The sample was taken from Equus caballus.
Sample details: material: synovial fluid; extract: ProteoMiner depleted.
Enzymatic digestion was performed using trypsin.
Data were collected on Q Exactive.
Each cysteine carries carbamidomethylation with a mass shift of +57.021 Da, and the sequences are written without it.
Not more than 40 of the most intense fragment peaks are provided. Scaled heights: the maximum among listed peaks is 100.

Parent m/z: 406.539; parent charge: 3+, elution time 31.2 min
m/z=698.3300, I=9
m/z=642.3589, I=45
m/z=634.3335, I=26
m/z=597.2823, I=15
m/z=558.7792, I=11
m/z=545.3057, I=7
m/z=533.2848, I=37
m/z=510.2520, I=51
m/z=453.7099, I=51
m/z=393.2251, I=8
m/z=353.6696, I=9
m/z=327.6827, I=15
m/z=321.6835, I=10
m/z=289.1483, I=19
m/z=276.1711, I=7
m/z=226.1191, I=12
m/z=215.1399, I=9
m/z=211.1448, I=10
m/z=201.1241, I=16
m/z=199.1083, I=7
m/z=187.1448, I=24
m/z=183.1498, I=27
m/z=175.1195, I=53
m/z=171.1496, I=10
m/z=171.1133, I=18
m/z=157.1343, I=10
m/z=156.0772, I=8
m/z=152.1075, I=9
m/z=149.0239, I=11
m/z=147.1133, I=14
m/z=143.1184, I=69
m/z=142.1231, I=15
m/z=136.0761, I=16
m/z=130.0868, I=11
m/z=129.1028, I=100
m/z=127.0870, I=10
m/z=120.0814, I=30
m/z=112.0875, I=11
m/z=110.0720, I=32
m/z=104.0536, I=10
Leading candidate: TPLAEEMRDR 99%
PTMs: none | Molecular formula: C49H84N16O18S | Calculated monoisotopic mass: 1216.5870 Da | Explained intensity: 28% | Backbone bonds with an ion: 6 of 9 | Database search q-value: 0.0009 | Source protein: Apolipoprotein A-I (APOA1, A0A9L0RR06) | Species: Equus caballus | Cleavage: one end was not made by the enzyme | Order taken from the database: A4-E5, M7-D9
Peak labels: 104.0536 M immonium; 112.0875 R-NH3 immonium; 171.1133 a2; 175.1195 y1; 199.1083 b2; 289.1483 y4^2+; 353.6696 y5^2+; 453.7099 y7^2+; 510.2520 y8^2+; 558.7792 y9^2+